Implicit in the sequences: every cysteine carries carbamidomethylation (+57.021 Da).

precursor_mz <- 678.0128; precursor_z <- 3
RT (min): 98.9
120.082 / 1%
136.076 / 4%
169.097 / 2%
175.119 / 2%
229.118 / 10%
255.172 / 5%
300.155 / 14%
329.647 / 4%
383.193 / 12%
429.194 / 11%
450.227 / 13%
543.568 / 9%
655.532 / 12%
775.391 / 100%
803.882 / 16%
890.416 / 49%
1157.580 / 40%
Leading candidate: [Formyl]-SIAELGIYPAVDPLDSTSR
ID confidence: doubtful, 35%
Ion assignments:
  136.076 Y immonium
  169.097 internal PA
  175.119 y1+
  229.118 b2+
  300.155 b3+
  383.193 internal PAVD
  429.194 b4+
  450.227 y4+
  775.391 y7+
  890.416 y8+
  1157.580 y11+

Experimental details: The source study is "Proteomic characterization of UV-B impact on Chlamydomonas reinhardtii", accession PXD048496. The biological material was derived from Chlamydomonas reinhardtii. Conditions of this sample: material: cells, membrane-enriched pellet; treatment: UV-B; time: 16 h; medium: High Salt Medium. Enzyme used for proteolysis: trypsin. The instrument was Q Exactive HF.